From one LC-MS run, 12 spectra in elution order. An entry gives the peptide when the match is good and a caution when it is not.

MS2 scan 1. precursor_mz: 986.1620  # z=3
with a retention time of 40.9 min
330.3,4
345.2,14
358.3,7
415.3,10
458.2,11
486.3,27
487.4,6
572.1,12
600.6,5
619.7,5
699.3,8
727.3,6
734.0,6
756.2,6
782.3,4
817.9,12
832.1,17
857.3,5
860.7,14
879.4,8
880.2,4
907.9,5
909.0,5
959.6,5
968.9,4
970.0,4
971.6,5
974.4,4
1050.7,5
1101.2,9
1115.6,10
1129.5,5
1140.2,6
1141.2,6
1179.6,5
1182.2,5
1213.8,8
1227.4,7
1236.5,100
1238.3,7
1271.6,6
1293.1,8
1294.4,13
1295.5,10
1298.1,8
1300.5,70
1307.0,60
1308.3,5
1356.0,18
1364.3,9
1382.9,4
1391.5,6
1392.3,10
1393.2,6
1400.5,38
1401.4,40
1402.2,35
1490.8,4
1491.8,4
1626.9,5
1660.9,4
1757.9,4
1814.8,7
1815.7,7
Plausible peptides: {"[+229.1629]-QGAP[+15.9949]GASGDRGPP[+15.9949]GPVGPP[+15.9949]GLTGPAGEP[+15.9949]GR": 0.65, "[+229.1629]-QGAP[+15.9949]GASGDRGP[+15.9949]PGPVGPP[+15.9949]GLTGPAGEP[+15.9949]GR": 0.05, "other": 0.30}
Fragment ions under the best match: 330.3 [a1]; 345.2 [y3]; 358.3 [b1]; 415.3 [b2]; 458.2 [a3]; 486.3 [b3]; 487.4 [b3 13C]; 572.1 [b10^2+]; 699.3 [y7]; 727.3 [b6]; 734.0 [b14^2+]; 756.2 [y8]; 782.3 [b15^2+]; 832.1 [b16^2+]; 857.3 [y9]; 860.7 [b17^2+]; 879.4 [y19^2+]; 907.9 [y20^2+]; 909.0 [b18^2+]; 1050.7 [b21^2+]; 1101.2 [b22^2+]; 1115.6 [y24^2+]; 1129.5 [b23^2+]; 1179.6 [y26^2+]; 1213.8 [b25^2+]; 1236.5 [y27^2+]; 1271.6 [y28^2+]; 1300.5 [y29^2+]; 1307.0 [b27^2+]; 1382.9 [b29-18^2+]; 1490.8 [y16]; 1491.8 [y16 13C]; 1660.9 [y18]; 1757.9 [y19]; 1814.8 [y20]; 1815.7 [y20 13C]

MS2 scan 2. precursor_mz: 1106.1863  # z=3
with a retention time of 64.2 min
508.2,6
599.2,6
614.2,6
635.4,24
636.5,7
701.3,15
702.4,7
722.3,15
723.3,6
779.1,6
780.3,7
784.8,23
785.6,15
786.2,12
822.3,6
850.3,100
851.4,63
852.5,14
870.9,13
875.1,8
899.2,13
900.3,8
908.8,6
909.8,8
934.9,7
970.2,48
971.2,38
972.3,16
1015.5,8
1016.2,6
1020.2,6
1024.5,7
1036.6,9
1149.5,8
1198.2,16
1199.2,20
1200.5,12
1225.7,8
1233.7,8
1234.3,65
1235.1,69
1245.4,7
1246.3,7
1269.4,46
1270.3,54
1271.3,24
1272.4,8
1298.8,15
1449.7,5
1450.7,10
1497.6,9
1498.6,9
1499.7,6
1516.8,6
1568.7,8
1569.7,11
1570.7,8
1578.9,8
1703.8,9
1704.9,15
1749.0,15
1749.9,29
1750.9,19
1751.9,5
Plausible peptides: {"[+229.1629]-GPP[+15.9949]GPAGAP[+15.9949]GPQGFQGNP[+15.9949]GEP[+15.9949]GEP[+15.9949]GVSGPMGPR": 0.35, "other": 0.65}
Fragment ions: 614.2 [y6]; 635.4 [y13^2+]; 701.3 [y7]; 702.4 [y7 13C]; 722.3 [b6]; 723.3 [b6 13C]; 784.8 [y16^2+]; 850.3 [b8]; 851.4 [b8 13C]; 875.1 [b17^2+]; 970.2 [y10]; 971.2 [y10 13C]; 1015.5 [b20-18^2+]; 1024.5 [b20^2+]; 1036.6 [y21^2+]; 1234.3 [y25^2+]; 1245.4 [b12]; 1269.4 [y13 or y26^2+]; 1449.7 [b14]; 1568.7 [y16]; 1749.0 [b17]

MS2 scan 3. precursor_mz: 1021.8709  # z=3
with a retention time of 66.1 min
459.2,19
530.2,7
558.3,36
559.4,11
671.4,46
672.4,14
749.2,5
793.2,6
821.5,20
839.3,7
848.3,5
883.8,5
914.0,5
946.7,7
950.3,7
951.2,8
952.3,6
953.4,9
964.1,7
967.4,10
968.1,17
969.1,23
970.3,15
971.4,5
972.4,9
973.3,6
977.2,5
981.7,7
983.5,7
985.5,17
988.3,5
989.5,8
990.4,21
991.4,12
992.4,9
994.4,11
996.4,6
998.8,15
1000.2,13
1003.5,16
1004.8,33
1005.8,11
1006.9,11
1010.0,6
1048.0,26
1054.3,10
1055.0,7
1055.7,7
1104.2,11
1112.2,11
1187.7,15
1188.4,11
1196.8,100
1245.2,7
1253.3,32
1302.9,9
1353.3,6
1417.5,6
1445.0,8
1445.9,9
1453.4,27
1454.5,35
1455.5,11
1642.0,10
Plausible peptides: {"[+229.1629]-GATVLPANTPGNVGSGK[+229.1629]DQC[+57.0215]C[+57.0215]SGK[+229.1629] as its M+1 isotope": 0.99}
Elemental formula: C119[13C]12H219N34[15N]3O42S2
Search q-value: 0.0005
Fragment ions: 459.2 [b3]; 530.2 [a4]; 558.3 [b4]; 559.4 [b4 13C]; 671.4 [b5]; 672.4 [b5 13C]; 821.5 [b7-18 or y11^2+]; 839.3 [b7]; 950.3 [y6-18]; 953.4 [b8]; 981.7 [b17-18^2+]; 990.4 [b17^2+]; 1004.8 [y15^2+]; 1048.0 [b18^2+]; 1055.7 [y16^2+]; 1112.2 [b19^2+]; 1187.7 [y19-18^2+]; 1196.8 [y19^2+]; 1253.3 [y20^2+]; 1302.9 [y21^2+]; 1353.3 [y22^2+]

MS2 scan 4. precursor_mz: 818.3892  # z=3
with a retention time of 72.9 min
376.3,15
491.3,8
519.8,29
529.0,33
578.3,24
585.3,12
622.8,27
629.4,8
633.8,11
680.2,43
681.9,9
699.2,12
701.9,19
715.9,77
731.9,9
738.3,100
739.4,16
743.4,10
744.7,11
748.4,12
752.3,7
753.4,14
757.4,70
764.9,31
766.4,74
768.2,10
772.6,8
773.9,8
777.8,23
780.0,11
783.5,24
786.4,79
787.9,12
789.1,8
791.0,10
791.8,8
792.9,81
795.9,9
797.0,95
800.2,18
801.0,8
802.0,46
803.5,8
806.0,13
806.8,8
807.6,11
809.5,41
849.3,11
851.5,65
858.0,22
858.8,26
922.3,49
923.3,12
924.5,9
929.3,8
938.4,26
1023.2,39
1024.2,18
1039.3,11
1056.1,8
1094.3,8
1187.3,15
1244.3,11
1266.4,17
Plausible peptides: {"[+229.1629]-HLDAC[+57.0215]ETMGN[+0.9840]ATAIC[+57.0215]SDK[+229.1629]": 0.98}
Elemental formula: C94[13C]8H167N25[15N]2O36S3
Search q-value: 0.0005
Fragment ions: 376.3 [y1]; 491.3 [y2]; 529.0 [b7^2+]; 578.3 [y3]; 622.8 [b9^2+]; 633.8 [y10^2+]; 680.2 [b10^2+]; 699.2 [y11^2+]; 715.9 [b11^2+]; 738.3 [y4]; 739.4 [y4 13C]; 757.4 [b12-18^2+]; 766.4 [b12^2+]; 792.9 [b13-18^2+]; 802.0 [b13^2+]; 851.5 [y5]; 858.8 [b14^2+]; 922.3 [y6]; 923.3 [y6 13C]; 938.4 [b15^2+]; 1023.2 [y7]; 1024.2 [y7 13C]; 1039.3 [b17^2+]; 1187.3 [b8]; 1266.4 [y10]

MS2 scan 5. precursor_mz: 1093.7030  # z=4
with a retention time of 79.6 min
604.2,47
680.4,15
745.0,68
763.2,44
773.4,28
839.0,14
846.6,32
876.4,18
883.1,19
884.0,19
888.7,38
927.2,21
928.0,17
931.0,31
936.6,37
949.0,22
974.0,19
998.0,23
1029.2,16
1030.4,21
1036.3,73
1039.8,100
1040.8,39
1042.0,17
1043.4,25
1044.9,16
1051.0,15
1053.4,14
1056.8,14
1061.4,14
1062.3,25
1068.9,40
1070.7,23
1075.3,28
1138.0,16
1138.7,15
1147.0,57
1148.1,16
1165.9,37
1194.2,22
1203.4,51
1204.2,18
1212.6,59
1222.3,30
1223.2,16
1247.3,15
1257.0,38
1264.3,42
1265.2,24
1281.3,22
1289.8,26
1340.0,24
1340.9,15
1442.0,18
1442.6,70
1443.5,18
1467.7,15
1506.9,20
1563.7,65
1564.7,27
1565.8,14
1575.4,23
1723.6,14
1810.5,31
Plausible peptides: {"[+229.1629]-C[+57.0215]VDGQC[+57.0215]IC[+57.0215]HEGFTGLDC[+57.0215]GQHSC[+57.0215]PSDC[+57.0215]NNLGQC[+57.0215]VSGR as its M+1 isotope": 0.99}
Elemental formula: C168[13C]4H269N56[15N]O63S7
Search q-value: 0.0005
Fragment ions: 604.2 [b3]; 680.4 [b9^2+]; 745.0 [b10^2+]; 763.2 [y7]; 773.4 [b11^2+]; 846.6 [b12^2+]; 876.4 [y8]; 1036.3 [b25^3+]; 1039.8 [b16^2+]; 1062.3 [b7]; 1138.0 [y20-18^2+]; 1147.0 [y20^2+]; 1165.9 [b28^3+]; 1203.4 [b29^3+ or b19-18^2+]; 1212.6 [b19^2+]; 1222.3 [b8]; 1223.2 [b8 13C]; 1247.3 [y11-17]; 1264.3 [y11]; 1265.2 [y11 13C]; 1289.8 [y23^2+]; 1340.0 [y24^2+]; 1442.0 [y26^2+]; 1506.9 [y27^2+]; 1563.7 [y14]; 1564.7 [y14 13C]; 1575.4 [y28^2+]; 1723.6 [y15]; 1810.5 [y16]

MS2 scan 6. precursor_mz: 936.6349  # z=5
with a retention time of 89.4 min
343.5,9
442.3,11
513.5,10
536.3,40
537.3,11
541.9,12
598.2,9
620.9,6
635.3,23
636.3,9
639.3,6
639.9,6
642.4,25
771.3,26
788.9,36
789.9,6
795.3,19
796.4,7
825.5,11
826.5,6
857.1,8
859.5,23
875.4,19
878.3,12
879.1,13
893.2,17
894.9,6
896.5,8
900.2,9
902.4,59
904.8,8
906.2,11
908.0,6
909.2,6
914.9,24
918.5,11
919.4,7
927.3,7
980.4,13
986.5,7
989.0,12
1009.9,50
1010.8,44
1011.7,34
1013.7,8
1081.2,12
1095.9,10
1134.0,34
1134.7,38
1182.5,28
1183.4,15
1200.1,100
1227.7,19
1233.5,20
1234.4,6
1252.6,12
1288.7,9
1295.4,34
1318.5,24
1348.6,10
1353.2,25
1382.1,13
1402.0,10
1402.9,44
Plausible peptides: {"[+229.1629]-NRRPGASIQETC[+57.0215]ISC[+57.0215]EC[+57.0215]DPDGAVPGAPC[+57.0215]DPVTGQC[+57.0215]VC[+57.0215]K[+229.1629] as its M+2 isotope": 0.65, "[+229.1629]-N[+0.9840]RRPGASIQETC[+57.0215]ISC[+57.0215]EC[+57.0215]DPDGAVPGAPC[+57.0215]DPVTGQC[+57.0215]VC[+57.0215]K[+229.1629] as its M+1 isotope": 0.20, "other": 0.15}
Fragment ions under the best match: 536.3 [y2]; 537.3 [y2 13C]; 635.3 [y3]; 636.3 [y3 13C]; 795.3 [y4]; 796.4 [y4 13C]; 825.5 [y12^2+]; 857.1 [b13^2+]; 859.5 [b20^3+]; 902.4 [b22^3+]; 980.4 [y6]; 986.5 [b25^3+]; 1095.9 [b28^3+]; 1182.5 [b18^2+]; 1233.5 [b32^3+]; 1252.6 [b33^3+]; 1288.7 [b20^2+]; 1295.4 [y22^2+]; 1348.6 [b35^3+]; 1402.0 [b23^2+]

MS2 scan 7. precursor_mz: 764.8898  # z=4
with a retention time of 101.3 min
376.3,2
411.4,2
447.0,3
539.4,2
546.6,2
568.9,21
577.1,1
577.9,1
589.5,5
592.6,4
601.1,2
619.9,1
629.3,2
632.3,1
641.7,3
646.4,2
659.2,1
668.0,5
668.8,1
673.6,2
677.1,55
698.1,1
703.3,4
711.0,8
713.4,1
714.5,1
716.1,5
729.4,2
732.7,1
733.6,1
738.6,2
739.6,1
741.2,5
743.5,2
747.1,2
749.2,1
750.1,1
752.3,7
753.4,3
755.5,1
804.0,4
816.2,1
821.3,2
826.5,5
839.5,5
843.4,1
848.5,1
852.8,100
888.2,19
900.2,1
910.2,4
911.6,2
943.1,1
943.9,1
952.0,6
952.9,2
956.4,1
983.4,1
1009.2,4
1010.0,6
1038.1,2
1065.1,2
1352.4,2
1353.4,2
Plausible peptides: {"[+229.1629]-DMLYSAQDQAPSVEVTDEDTVK[+229.1629]R as its M+1 isotope": 0.98}
Elemental formula: C124[13C]8H213N31[15N]2O47S
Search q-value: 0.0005
Fragment ions: 568.9 [y13^3+]; 677.1 [b10^2+]; 711.0 [y10^2+]; 752.3 [b4]; 753.4 [b4 13C]; 804.0 [y12^2+]; 839.5 [b5]; 852.8 [y13^2+]; 888.2 [y14^2+]; 910.2 [b6]; 952.0 [y15^2+]; 1352.4 [b10]; 1353.4 [b10 13C]

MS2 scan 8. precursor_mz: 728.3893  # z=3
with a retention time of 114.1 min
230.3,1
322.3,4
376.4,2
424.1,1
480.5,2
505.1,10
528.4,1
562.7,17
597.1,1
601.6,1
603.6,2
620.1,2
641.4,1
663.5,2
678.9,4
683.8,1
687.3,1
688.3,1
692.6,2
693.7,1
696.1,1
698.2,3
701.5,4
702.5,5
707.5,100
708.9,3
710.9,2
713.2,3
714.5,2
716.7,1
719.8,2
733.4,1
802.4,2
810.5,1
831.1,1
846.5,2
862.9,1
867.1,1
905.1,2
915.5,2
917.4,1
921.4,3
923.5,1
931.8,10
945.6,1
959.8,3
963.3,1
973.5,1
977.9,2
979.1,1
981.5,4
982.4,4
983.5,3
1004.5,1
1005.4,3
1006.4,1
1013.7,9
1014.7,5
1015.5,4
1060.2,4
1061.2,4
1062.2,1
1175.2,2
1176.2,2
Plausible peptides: {"[+229.1629]-IANLGSC[+57.0215]N[+0.9840]DSK[+229.1629]LEFR": 0.95}
Elemental formula: C88[13C]8H157N23[15N]2O30S
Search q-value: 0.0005
Fragment ions: 505.1 [y6^2+]; 562.7 [y7^2+]; 698.2 [b5]; 921.4 [y5]; 931.8 [b13^2+]

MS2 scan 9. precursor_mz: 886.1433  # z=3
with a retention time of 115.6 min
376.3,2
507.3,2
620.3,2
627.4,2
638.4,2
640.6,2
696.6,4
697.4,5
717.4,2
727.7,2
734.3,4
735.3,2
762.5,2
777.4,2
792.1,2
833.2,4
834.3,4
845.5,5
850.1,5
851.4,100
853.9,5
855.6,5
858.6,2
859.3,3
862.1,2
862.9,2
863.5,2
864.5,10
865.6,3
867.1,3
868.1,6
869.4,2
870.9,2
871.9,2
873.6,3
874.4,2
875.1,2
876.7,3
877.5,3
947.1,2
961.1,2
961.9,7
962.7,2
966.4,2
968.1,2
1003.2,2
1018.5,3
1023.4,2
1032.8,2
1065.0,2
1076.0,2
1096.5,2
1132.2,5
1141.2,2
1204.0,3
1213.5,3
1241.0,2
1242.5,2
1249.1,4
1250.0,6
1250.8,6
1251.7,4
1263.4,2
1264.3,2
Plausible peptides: {"[+229.1629]-YNINPVSMDIC[+57.0215]K[+229.1629]QEEK[+229.1629] as its M+1 isotope": 0.90}
Elemental formula: C107[13C]12H194N25[15N]3O35S2
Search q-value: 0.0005
Fragment ions: 376.3 [y1]; 734.3 [b4]; 735.3 [b4 13C]; 863.5 [y10^2+]; 1018.5 [y13^2+]

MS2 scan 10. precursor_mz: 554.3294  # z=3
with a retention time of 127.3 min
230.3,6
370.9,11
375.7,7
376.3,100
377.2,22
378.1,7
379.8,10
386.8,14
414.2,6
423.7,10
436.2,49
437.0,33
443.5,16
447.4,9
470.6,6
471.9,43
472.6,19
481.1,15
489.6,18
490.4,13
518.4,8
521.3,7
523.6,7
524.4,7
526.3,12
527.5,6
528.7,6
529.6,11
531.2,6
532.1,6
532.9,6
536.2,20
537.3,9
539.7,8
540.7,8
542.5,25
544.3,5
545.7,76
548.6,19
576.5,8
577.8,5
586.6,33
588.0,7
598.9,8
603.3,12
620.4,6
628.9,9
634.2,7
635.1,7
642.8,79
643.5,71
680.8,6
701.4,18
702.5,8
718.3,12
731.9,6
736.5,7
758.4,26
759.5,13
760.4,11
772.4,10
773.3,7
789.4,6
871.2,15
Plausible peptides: {"[+229.1629]-DLNSVLADNLK[+229.1629] as its M+1 isotope": 0.99}
Elemental formula: C67[13C]8H128N16[15N]2O23
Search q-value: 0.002
Fragment ions: 370.9 [b5-18^2+]; 376.3 [y1]; 377.2 [y1 13C]; 379.8 [b5^2+]; 436.2 [b6^2+]; 471.9 [b7^2+]; 529.6 [b8^2+]; 544.3 [a3]; 586.6 [b9^2+]; 603.3 [y3]; 642.8 [b10^2+]; 701.4 [y4-17]; 702.5 [y4-17 13C]; 718.3 [y4]; 758.4 [b5]; 759.5 [b5 13C]; 789.4 [y5]

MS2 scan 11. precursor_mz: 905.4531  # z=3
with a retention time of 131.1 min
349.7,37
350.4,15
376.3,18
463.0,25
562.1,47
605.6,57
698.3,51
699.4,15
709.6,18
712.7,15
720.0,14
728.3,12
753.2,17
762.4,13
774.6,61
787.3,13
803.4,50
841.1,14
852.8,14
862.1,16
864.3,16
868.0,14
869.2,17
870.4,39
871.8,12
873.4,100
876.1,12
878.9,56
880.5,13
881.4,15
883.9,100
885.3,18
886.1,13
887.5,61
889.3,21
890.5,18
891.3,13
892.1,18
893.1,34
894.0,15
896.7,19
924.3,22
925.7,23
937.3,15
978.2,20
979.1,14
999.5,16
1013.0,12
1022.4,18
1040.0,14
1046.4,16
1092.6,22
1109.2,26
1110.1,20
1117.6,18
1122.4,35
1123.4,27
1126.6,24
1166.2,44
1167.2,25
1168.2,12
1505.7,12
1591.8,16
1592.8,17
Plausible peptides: {"[+229.1629]-FDLDEEMGPPGSSPTPEPPQK[+229.1629] as its M+1 isotope": 0.80, "other": 0.20}
Fragment ions: 349.7 [y4^2+]; 376.3 [y1]; 562.1 [y8^2+]; 698.3 [y4]; 699.4 [y4 13C]; 709.6 [b11^2+]; 720.0 [b4]; 774.6 [y13^2+]; 787.3 [b13-18^2+]; 924.3 [y6]; 978.2 [b6]; 979.1 [b6 13C]; 999.5 [b17-18^2+]; 1109.2 [b7]; 1110.1 [b7 13C]; 1122.4 [y8]; 1123.4 [y8 13C]; 1166.2 [b8]; 1167.2 [b8 13C]

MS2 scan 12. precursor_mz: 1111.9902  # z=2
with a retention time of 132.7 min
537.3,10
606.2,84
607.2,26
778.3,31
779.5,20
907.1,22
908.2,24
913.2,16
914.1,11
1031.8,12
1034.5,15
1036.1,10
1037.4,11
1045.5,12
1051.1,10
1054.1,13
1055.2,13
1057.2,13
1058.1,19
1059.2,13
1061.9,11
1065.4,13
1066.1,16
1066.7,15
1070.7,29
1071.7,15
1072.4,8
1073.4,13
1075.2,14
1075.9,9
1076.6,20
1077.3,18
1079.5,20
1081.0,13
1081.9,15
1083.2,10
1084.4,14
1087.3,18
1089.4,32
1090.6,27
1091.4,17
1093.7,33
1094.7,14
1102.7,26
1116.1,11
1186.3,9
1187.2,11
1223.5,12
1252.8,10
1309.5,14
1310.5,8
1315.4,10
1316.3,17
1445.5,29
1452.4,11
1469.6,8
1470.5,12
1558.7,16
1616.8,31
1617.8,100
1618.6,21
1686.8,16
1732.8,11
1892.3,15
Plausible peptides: {"[+229.1629]-TC[+57.0215]DFC[+57.0215]SDAEELQSAFGR as its M+1 isotope": 0.75, "[+229.1629]-TC[+57.0215]DFC[+57.0215]SDAEELQ[+0.9840]SAFGR": 0.15}
Fragment ions under the best match: 537.3 [y5]; 606.2 [b3]; 607.2 [b3 13C]; 778.3 [y7]; 779.5 [y7 13C]; 907.1 [y8]; 913.2 [b5]; 914.1 [b5 13C]; 1087.3 [a7]; 1102.7 [prec-18^2+]; 1186.3 [b8]; 1309.5 [y12]; 1310.5 [y12 13C]; 1315.4 [b9]; 1469.6 [y13]; 1616.8 [y14]

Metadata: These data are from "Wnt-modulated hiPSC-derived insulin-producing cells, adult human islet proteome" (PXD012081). The material is from Homo sapiens. Enzyme: trypsin. Fragment spectra were generated by CID and measured on Orbitrap Fusion. Fragment masses are of low resolution, good to about 0.5 m/z.